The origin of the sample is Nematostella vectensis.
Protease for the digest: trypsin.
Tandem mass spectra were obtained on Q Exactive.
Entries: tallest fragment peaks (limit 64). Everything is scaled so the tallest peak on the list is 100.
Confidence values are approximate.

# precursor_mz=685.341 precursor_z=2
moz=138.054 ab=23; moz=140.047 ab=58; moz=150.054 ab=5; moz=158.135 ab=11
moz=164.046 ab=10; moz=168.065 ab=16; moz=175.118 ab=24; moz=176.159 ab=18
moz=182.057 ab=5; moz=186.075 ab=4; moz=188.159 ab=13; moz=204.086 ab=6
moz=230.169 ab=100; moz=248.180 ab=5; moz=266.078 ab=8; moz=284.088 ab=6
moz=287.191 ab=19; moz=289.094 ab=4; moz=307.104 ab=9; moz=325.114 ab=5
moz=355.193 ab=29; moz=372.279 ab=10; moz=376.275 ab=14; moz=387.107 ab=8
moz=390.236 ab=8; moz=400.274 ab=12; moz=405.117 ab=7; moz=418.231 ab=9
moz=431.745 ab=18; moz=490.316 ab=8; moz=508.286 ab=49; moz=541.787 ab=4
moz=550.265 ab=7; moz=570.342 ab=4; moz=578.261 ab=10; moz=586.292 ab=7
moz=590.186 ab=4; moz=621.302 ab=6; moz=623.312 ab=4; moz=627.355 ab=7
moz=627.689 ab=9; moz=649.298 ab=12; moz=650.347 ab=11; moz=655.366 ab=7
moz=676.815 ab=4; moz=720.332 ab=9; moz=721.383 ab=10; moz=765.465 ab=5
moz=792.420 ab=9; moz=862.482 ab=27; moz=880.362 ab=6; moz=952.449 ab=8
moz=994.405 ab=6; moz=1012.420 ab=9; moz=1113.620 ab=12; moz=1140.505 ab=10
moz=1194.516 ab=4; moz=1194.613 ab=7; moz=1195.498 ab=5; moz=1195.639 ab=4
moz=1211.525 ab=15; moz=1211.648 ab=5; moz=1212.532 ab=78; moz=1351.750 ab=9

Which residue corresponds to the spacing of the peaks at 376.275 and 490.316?
The spacing of 114.041 matches asparagine (N), whose residue mass is 114.043.

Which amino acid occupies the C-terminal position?
That is lysine (K).

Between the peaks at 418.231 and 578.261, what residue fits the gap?
The step is 160.030; cysteine (C) with carbamidomethylation has residue mass 160.031 and matches it.

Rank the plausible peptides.
1) [TMT6plex]-GMC[Carbamidomethyl]AAC[Carbamidomethyl]NK[TMT6plex] 0.99

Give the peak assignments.
230.169 = whole tag; 287.191 = b(1); 376.275 = y(1); 390.236 = a(2); 418.231 = b(2); 490.316 = y(2); 550.265 = a(3); 578.261 = b(3); 621.302 = a(4); 649.298 = b(4); 650.347 = y(3); 720.332 = b(5); 721.383 = y(4); 792.420 = y(5); 880.362 = b(6); 952.449 = y(6); 994.405 = b(7)

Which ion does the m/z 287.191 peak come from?
m/z 287.191 is identified as b(1), representing the first residue (G), charge 1+.